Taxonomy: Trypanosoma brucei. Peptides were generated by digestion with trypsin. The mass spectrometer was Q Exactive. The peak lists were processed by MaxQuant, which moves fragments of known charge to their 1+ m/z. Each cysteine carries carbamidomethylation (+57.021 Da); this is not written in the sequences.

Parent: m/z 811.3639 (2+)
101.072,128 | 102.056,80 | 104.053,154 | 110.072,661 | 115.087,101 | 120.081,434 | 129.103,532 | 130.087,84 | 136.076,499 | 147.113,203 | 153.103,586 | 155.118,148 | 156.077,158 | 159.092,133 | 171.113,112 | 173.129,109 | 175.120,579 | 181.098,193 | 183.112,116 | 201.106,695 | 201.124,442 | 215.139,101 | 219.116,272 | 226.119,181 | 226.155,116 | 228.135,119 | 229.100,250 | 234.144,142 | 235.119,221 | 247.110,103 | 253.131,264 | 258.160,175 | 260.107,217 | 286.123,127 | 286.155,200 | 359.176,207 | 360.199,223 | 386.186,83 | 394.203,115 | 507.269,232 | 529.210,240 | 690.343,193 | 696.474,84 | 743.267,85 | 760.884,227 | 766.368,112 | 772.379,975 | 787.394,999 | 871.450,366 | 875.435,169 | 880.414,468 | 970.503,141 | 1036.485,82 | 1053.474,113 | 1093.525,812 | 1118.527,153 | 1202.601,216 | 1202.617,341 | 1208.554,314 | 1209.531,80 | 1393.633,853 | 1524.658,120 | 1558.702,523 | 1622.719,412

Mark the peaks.
175.120: y1 +R, 360.199: y3 +GQ, 507.269: y4 +F, 766.368: y6 +QM, 880.414: y7 +N, 1093.525: y10 +GGV, 1208.554: y11 +D, 1393.633: y14 +GGA, 229.100: b2 +PM, 286.123: b3 +G, 529.210: b6 +GAD, 286.155: y2-NH3, 201.106: a2, 101.072: Q immonium, 104.053: M immonium, 120.081: F immonium

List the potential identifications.
PMGGADGGVNQMFGQR
Confidence: 99%

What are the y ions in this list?
y1, y3, y4, y6, y7, y10, y11 and y14.